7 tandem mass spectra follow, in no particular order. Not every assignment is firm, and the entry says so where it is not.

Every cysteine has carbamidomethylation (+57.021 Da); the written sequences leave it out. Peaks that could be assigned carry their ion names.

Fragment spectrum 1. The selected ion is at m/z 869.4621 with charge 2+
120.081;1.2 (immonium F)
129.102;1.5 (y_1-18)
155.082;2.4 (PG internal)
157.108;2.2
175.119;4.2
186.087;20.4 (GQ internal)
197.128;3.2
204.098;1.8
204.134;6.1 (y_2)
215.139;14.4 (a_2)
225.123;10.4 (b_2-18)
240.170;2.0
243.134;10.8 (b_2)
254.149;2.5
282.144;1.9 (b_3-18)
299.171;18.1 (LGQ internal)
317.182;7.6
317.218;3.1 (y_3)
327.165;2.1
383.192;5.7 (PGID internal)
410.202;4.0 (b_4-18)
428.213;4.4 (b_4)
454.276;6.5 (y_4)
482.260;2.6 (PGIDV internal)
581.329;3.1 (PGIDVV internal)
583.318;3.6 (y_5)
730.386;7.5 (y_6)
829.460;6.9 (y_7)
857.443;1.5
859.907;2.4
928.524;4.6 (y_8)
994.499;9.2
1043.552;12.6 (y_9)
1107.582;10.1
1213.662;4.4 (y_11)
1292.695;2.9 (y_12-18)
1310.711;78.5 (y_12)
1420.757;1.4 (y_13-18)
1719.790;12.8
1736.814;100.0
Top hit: ELGQPGIDVVFEHIGK
Posterior probability: 0.99
Mods: none | Molecular formula: C79H124N20O24 | Calculated mass: 1736.9097 Da | Source protein: Putative NAD-dependent alcohol dehydrogenase (adh4, A0A060HUC6) | Residues the ladder does not order: E1-L2, G3-Q4, G6-I7, G15-K16

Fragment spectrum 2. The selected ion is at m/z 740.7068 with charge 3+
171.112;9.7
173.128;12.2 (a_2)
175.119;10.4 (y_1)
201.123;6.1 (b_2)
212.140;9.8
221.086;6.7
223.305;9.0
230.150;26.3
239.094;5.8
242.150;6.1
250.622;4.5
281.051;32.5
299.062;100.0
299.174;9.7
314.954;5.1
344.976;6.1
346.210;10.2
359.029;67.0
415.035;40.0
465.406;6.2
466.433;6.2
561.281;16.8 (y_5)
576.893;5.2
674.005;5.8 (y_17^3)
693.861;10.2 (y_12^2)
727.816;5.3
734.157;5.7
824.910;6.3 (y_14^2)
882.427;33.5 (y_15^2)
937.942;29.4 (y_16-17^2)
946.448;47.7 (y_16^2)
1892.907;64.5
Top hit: VTKQDFDEALRDIQPSAMR
Posterior probability: 0.90
Mods: none | Molecular formula: C94H154N28O32S | Calculated mass: 2219.1005 Da | Source protein: AAA family ATPase, CDC48 subfamily (cdc48-5, A0A060HSK4) | Residues the ladder does not order: V1-T2, F6-D7, E8-Q14, P15-M18

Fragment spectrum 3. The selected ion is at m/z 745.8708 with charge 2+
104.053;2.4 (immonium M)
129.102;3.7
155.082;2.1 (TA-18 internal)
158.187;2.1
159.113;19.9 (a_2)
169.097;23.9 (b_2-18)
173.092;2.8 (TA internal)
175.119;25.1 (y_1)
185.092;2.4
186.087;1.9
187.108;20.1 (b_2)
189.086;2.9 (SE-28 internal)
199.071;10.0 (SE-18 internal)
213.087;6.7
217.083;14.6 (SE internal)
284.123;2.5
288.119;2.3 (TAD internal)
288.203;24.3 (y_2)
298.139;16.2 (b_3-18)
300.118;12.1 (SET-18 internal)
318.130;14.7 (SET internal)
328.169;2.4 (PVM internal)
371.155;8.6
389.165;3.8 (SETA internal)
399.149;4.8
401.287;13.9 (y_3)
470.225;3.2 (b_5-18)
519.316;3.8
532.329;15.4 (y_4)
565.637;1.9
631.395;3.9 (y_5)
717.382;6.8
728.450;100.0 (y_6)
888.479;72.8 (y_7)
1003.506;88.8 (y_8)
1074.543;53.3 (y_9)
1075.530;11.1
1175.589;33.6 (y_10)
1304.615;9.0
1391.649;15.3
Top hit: VSETADCPVMIIR
Posterior probability: 0.99
Mods: only the fixed ones | Molecular formula: C62H107N17O21S2 | Calculated mass: 1489.7269 Da | Source protein: Putative universal stress family protein (NVIE_003960, A0A060HCX3) | Residues the ladder does not order: V1-S2

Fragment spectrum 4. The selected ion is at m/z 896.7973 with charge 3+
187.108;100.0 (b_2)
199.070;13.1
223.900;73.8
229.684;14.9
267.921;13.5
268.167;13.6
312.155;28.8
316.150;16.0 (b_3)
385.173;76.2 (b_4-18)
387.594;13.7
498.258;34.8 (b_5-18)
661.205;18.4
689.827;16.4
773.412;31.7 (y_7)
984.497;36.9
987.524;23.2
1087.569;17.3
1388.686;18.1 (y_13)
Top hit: SVESIVTELQTIVSSMPNPEKKGQS
Posterior probability: 0.60
Next best: something unlisted (0.40)

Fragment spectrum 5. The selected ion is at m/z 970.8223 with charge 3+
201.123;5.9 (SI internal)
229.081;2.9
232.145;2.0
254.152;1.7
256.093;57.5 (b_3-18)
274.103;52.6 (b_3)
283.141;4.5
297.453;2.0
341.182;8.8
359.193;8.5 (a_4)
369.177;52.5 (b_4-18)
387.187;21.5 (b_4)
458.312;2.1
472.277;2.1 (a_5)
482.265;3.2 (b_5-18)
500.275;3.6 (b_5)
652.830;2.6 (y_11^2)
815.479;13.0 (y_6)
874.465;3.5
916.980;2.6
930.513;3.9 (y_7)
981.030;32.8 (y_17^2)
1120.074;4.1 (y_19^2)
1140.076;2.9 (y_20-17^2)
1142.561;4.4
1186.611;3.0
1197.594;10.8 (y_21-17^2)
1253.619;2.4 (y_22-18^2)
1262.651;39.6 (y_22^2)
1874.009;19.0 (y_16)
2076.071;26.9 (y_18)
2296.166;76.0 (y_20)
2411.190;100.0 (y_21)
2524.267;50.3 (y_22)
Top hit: DASILDGYDSPFLVLASTDDRELNRK
Posterior probability: 0.90
Mods: none | Molecular formula: C126H200N34O45 | Calculated mass: 2909.4407 Da | Source protein: precorrin-2 dehydrogenase (NVIE_000720, A0A060HFV2) | Residues the ladder does not order: D1-S3, P11-L15, A16-D19, R21-K26

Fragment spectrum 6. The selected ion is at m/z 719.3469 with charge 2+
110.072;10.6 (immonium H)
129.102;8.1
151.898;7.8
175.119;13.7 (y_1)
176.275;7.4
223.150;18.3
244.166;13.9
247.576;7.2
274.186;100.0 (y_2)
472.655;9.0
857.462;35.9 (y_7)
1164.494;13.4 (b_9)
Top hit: CPWHHALFDVR
Posterior probability: 0.90
Mods: only the fixed ones | Molecular formula: C66H92N20O15S | Calculated mass: 1436.6772 Da | Source protein: Rieske (2Fe-2S) domain protein (NVIE_028840, A0A060HKW5) | Residues the ladder does not order: C1-H4, H5-D9

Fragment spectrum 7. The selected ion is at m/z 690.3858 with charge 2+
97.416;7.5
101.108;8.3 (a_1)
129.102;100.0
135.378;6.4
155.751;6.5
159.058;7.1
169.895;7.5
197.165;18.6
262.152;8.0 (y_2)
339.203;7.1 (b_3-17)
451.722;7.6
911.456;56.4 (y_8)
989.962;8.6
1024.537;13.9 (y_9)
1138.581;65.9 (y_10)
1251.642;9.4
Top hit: KININSSVVYSR
Posterior probability: 0.90
Mods: none | Molecular formula: C60H102N18O19 | Calculated mass: 1378.7569 Da | Source protein: Putative transcriptional regulator, AsnC family (NVIE_024360, A0A060HT92) | Residues the ladder does not order: K1-I2, N5-Y10, S11-R12

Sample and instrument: The sample was obtained from Nitrososphaera viennensis EN76. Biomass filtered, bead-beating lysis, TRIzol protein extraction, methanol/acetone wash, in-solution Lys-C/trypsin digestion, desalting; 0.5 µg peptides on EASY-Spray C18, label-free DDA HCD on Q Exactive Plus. enzyme=trypsin. The mass spectrometer was Q Exactive Plus. Where isotope peaks gave a fragment's charge, it was converted to its singly charged m/z.